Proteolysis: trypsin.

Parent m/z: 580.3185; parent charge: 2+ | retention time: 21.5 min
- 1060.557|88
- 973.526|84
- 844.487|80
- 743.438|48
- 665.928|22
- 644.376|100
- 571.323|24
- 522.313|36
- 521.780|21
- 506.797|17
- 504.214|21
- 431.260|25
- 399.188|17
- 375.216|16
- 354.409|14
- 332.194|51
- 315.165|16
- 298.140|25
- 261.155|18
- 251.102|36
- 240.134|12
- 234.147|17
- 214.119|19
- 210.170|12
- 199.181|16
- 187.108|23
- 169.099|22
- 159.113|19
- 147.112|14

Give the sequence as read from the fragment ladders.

Neutral mass 1158.622 Da (precursor m/z 580.3185, 2+).

Take water plus a proton (19.018) as the start and read the y series from the C-terminus:
y1 147.112: +128.094 = K
y2 261.155: +114.043 = N
y3 332.194: +71.039 = A
y4 431.260: +99.066 = V
y6 644.376: +213.116 = a gap, perhaps G + R, or N + V
y7 743.438: +99.062 = V
y8 844.487: +101.049 = T
y9 973.526: +129.039 = E
y10 1060.557: +87.031 = S
From the last y ion to the intact peptide (MH+): 99.07 = V

Partial sequence: VSETV(213.116 Da)VANK.

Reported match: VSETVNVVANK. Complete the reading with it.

213.116 Da is NV, whose residues add up to 213.111.
Its calculated mass is 1158.624 Da, and the precursor gives 1158.622.

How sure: 0.99
Peak assignments:
147.112	y1
159.113	a2
169.099	b2-H2O
187.108	b2
214.119	int VN
261.155	y2
298.140	b3-H2O
315.165	y3-NH3
332.194	y3
399.188	b4-H2O
431.260	y4
521.780	y10-H2O++
644.376	y6
743.438	y7
844.487	y8
973.526	y9
1060.557	y10